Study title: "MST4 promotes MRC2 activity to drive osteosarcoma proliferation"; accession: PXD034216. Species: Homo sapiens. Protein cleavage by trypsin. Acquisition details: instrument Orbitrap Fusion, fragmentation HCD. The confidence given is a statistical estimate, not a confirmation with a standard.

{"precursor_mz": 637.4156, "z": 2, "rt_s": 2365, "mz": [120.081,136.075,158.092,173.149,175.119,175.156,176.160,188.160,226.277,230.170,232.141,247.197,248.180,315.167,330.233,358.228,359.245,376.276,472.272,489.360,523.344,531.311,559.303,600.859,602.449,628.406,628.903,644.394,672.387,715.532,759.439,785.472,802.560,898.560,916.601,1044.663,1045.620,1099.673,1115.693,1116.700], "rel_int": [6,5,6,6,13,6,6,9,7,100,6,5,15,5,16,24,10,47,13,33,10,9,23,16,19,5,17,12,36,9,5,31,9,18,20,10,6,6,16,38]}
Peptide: [TMT6plex]-QNSLILK[TMT6plex] [80%]; alternatively [TMT6plex]-QNSILIK[TMT6plex] [15%]
The I/L forms fit the peaks equally well.
Neutral mass: 1272.817 Da
Peak assignments for the leading candidate: 376.28 -> y1 | 489.36 -> y2 | 602.45 -> y3 | 715.53 -> y4 | 802.56 -> y5 | 916.60 -> y6 | 358.23 -> b1 | 472.27 -> b2 | 559.30 -> b3 | 672.39 -> b4 | 785.47 -> b5 | 898.56 -> b6 | 359.25 -> y1-NH3 | 330.23 -> a1 | 531.31 -> a3 | 644.39 -> a4 | 628.41 -> p-H2O^2 | 628.90 -> p-NH3^2 | 315.17 -> internal NSL | 230.17 -> tag ion